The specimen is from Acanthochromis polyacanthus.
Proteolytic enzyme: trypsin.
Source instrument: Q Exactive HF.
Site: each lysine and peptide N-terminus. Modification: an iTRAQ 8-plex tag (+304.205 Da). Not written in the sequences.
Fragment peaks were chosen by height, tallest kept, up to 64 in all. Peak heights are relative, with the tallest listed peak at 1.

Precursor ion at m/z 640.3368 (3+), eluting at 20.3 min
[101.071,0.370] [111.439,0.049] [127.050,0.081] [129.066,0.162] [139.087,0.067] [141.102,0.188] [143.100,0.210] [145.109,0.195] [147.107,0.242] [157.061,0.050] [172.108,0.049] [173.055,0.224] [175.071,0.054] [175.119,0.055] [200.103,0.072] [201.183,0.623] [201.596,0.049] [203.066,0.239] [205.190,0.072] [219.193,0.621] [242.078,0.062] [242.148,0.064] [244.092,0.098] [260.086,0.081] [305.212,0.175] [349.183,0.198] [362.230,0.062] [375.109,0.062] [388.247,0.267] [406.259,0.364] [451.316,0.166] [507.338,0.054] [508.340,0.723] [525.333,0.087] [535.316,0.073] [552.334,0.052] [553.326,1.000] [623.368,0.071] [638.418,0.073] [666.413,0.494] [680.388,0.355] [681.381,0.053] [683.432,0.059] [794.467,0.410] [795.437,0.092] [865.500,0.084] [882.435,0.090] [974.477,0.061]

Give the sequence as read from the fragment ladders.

Precursor neutral mass is 1917.989 Da (m/z 640.3368, charge state 3+).

Beginning at water plus a proton (19.018), read the y ions from the C-terminus:
y1 451.316: +432.298 = K(+304.21)
y2 508.340: +57.024 = G
y3 623.368: +115.028 = D
y4 680.388: +57.020 = G
y6 882.435: +202.047 = perhaps D + S (order unknown)
Delta mass, final y ion to intact peptide (MH+): 1036.56 = a stretch of undetermined residues

The b-ion series, read from the N-terminus, with a start of 1.007 (one proton):
b1 406.259: +405.252 = T with the terminal +304.21
b2 553.326: +147.067 = F
b3 666.413: +113.087 = L/I
b4 794.467: +128.054 = Q
b5 865.500: +71.033 = A

Across the two ladders, b 865.500 to the complement of y 882.435: 172.07 = perhaps A + T, or D + G (order unknown)

Combined: TFLQA<gap 172.07><gap 202.047>GDGK. These steps give only the mass of each gap. I and L are not distinguished.

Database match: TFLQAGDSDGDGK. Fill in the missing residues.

GD accounts for the 172.07 gap (calc. 172.048).
SD accounts for the 202.047 gap (calc. 202.059).
Whole peptide: calculated 1917.989 Da, measured 1917.989.

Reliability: confident
Matched peaks: 553.326 b2, 508.340 y2, 666.413 b3, 794.467 b4, 101.071 imm. Q, 406.259 b1, 680.388 y4, 203.066 DS internal, 173.055 GD internal, 305.212 tag ion, 451.316 y1, 129.066 AG internal, 244.092 AGD internal, 882.435 y6, 525.333 a2, 865.500 b5, 260.086 GDS internal, 535.316 b2-H2O, 638.418 a3, 200.103 QA internal, 623.368 y3, 242.148 LQ internal, 242.078 GDS-H2O internal, 175.071 DS-CO internal, 172.108 QA-CO internal